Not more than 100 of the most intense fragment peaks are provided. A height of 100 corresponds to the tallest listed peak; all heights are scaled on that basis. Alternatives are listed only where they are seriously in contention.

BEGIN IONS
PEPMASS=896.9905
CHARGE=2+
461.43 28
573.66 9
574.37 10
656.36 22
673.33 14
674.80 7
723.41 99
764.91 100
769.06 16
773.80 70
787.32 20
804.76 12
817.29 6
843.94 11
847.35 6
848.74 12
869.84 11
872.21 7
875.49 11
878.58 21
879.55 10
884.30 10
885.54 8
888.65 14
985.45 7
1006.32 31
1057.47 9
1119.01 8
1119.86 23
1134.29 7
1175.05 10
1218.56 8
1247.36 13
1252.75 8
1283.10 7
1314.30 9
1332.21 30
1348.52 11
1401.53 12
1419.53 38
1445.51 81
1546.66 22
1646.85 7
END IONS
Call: VFTPTQLMAMVLSNLK (almost certain)
Mods: none
Formula: C81H137N19O22S2
Theoretical neutral mass: 1791.9627 Da
Mass error: +2.1 ppm
Backbone bonds with an ion: 12 of 15
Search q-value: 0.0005
Species: Oryza sativa
Observed mass: 1791.966 Da
Fragment annotation: 461.43 -> y_4; 574.37 -> y_5; 656.36 -> y_6-NH3 or b_6-H2O; 673.33 -> y_6; 674.80 -> y_12 2+; 723.41 -> y_13 2+; 764.91 -> y_14-H2O 2+; 773.80 -> y_14 2+; 787.32 -> b_7; 847.35 -> y_15 2+; 875.49 -> y_8; 888.65 -> parent-NH3 2+; 1006.32 -> y_9; 1247.36 -> y_11; 1348.52 -> y_12; 1401.53 -> b_13-H2O; 1419.53 -> b_13; 1445.51 -> y_13; 1546.66 -> y_14; 1646.85 -> b_15

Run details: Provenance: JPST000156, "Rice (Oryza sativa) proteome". The sample material stems from Oryza sativa. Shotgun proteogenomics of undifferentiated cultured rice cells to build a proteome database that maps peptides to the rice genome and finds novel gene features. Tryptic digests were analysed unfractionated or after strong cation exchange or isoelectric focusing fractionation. Recorded for this sample: material: undifferentiated cultured cells; extract: tryptic digest; fraction: IEF fraction 5. The digesting enzyme was trypsin. Data acquired on LTQ Orbitrap. Fragment tolerance: 0.5 m/z.